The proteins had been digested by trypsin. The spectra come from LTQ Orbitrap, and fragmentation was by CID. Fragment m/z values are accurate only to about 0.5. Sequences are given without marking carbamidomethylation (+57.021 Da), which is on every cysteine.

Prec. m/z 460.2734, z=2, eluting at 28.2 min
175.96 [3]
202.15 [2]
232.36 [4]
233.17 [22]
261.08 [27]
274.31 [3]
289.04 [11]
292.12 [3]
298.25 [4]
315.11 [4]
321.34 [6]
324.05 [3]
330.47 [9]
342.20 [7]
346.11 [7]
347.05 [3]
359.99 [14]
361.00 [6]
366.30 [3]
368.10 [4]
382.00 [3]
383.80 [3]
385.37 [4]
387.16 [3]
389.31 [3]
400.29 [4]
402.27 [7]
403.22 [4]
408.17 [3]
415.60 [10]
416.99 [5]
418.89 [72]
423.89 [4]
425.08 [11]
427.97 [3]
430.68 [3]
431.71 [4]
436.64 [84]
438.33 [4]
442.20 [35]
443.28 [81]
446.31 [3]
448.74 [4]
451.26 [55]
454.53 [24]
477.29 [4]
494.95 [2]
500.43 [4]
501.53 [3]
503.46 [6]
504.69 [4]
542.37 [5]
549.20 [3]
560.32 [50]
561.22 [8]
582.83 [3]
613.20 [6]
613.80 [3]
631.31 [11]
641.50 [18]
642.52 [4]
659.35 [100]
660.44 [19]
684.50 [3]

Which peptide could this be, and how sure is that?
LFVGTIGGR [99%]

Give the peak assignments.
289.04 y3
402.27 y4
560.32 y6
659.35 y7
330.47 y7²⁺
261.08 b2
359.99 b3
631.31 b6
342.20 b3-H2O
233.17 a2
451.26 parent-H2O²⁺
561.22 y6 isotope
660.44 y7 isotope

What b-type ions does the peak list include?
b2, b3 and b6.

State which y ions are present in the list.
y3, y4, y6 and y7.

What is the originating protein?
Trans sialidase, putative (Tb05.29K2.440, Q57VW9), residues 189 to 197.

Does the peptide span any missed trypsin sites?
No missed sites.